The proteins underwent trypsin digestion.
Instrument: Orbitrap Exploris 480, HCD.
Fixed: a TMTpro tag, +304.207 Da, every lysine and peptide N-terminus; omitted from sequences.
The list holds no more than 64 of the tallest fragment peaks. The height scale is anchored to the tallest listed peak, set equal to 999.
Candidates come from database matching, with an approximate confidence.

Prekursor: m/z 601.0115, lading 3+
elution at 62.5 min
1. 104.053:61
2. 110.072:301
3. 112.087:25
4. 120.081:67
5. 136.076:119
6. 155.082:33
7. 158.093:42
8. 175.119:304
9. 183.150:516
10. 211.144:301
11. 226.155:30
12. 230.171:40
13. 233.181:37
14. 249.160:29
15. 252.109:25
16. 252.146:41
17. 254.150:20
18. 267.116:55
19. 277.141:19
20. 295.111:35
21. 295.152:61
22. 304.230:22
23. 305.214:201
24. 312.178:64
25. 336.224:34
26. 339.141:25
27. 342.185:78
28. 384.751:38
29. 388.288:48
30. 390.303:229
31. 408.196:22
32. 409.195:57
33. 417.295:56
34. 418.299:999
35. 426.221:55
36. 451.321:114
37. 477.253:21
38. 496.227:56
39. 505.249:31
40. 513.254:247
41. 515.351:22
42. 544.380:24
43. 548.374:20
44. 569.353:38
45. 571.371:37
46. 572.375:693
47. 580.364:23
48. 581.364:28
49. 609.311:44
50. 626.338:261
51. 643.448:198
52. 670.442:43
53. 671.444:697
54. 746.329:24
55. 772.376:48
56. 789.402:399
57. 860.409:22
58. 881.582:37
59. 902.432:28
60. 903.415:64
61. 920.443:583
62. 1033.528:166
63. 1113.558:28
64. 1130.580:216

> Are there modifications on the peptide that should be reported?
Nope.

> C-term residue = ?
Residue: arginine (R).

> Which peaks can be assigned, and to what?
| m/z | ion |
|---|---|
| 104.053 | immonium M |
| 110.072 | immonium H |
| 112.087 | immonium R-NH3 |
| 136.076 | immonium Y |
| 155.082 | internal-PG |
| 158.093 | y1-NH3 |
| 175.119 | y1 |
| 183.150 | internal-PI-CO |
| 211.144 | internal-PI |
| 252.109 | internal-NH |
| 254.150 | internal-PGV |
| 267.116 | internal-MY-CO |
| 295.111 | internal-MY |
| 295.152 | y2-NH3 |
| 305.214 | whole tag |
| 312.178 | y2 |
| 339.141 | internal-SNH |
| 342.185 | internal-PIM |
| 390.303 | a1 |
| 408.196 | internal-IMY |
| 409.195 | y3-NH3 |
| 418.299 | b1 |
| 426.221 | y3 |
| 496.227 | y4-NH3 |
| 505.249 | internal-PIMY |
| 513.254 | y4 |
| 515.351 | b2 |
| 544.380 | a3 |
| 572.375 | b3 |
| 609.311 | y5-NH3 |
| 626.338 | y5 |
| 643.448 | a4 |
| 671.444 | b4 |
| 772.376 | y6-NH3 |
| 789.402 | y6 |
| 881.582 | b6 |
| 902.432 | y7-H2O |
| 903.415 | y7-NH3 |
| 920.443 | y7 |
| 1033.528 | y8 |
| 1113.558 | y9-NH3 |
| 1130.580 | y9 |

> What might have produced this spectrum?
IPGVPIMYLSNHR (near certain, 99%)

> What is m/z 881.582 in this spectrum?
m/z 881.582, ion b6, the first 6 residues (IPGVPI), charge 1+.

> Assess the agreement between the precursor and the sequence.
Error in ppm: +4.8 (calculated m/z 601.0086).

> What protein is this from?
rRNA-processing protein FCF1 homolog (Fcf1, Q9CTH6), residues 171 to 183.